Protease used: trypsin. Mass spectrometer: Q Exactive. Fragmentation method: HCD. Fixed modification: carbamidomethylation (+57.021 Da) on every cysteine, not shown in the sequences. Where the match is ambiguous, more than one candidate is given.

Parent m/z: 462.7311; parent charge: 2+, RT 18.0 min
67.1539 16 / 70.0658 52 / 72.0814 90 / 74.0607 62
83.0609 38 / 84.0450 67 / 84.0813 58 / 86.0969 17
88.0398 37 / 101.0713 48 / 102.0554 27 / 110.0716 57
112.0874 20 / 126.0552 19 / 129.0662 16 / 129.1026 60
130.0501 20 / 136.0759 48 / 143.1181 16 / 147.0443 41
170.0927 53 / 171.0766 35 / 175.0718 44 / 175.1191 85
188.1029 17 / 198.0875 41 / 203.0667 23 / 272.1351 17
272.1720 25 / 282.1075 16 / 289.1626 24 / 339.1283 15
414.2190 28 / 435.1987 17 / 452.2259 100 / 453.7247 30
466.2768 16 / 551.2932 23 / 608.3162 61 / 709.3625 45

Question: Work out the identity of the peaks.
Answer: [(72.08, "imm. V"), (74.06, "imm. T"), (84.05, "imm. Q-NH3"), (101.07, "a1"), (112.09, "imm. R-NH3"), (136.08, "imm. Y"), (175.12, "y1"), (188.10, "a2"), (198.09, "b2-H2O"), (272.14, "y2-NH3"), (289.16, "y2"), (435.20, "y3-NH3"), (452.23, "y3"), (453.72, "prec-H2O^2"), (551.29, "y4"), (608.32, "y5"), (709.36, "y6")]

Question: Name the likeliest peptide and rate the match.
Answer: QSTGVYNR
Posterior probability: 99%